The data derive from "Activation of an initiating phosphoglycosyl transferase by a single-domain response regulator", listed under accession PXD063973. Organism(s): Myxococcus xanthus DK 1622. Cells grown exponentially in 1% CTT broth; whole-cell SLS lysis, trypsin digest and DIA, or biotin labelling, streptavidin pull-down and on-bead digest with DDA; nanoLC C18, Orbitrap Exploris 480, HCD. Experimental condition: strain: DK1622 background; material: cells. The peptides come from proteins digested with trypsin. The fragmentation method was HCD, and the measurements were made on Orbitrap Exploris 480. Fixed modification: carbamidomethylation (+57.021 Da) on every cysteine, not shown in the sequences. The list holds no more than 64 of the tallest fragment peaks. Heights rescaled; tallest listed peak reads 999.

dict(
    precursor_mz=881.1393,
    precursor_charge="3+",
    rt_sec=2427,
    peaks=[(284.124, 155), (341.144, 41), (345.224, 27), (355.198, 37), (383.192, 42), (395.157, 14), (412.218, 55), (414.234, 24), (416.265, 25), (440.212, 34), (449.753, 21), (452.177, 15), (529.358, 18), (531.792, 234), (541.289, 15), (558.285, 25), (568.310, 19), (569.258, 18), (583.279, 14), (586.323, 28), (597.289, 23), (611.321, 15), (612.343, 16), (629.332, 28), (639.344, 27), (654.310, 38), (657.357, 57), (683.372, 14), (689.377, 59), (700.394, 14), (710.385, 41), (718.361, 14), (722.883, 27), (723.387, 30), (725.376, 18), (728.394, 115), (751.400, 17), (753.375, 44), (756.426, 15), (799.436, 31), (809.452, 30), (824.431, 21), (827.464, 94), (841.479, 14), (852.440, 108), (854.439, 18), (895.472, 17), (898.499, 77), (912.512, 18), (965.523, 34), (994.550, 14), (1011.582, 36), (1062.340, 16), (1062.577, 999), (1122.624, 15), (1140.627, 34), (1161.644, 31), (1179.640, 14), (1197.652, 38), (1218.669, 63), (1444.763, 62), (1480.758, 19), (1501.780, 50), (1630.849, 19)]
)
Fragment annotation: int. EGP (284.124) | int. GPEG (341.144) | y3 (345.224) | int. PEGV (383.192) | y4 (416.265) | y9++ (531.792) | b7-H2O (568.310) | b7 (586.323) | b8-H2O (639.344) | b8 (657.357) | y6 (689.377) | b9-H2O (710.385) | int. PLYCLA (718.361) | y13++ (722.883) | y13++ M+1 (723.387) | b9 (728.394) | y14++ (751.400) | b10-H2O (809.452) | b10 (827.464) | y7 (852.440) | b11 (898.499) | y8 (965.523) | b12 (1011.582) | y9 (1062.577) | b13-H2O (1122.624) | b13 (1140.627) | y10 (1161.644) | b14-H2O (1179.640) | b14 (1197.652) | y11 (1218.669) | y13 (1444.763) | b17 (1480.758) | y14 (1501.780)
Suggested sequence: VAGASSLAAVALEGPEGVPLYCLAVAR, 99%
Modifications: only the fixed ones
Chemical formula: C117H193N31O36S
Theoretical neutral mass: 2640.3945 Da
Precursor mass error: +0.6 ppm
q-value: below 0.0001
Source protein: Peptidase family M22, nonpeptidase-like protein (MXAN_2559, Q1D995)
Measured neutral mass: 2640.396 Da
Residues whose order the peaks leave open: V1-L7, P15-E16, C22-L23, V25-R27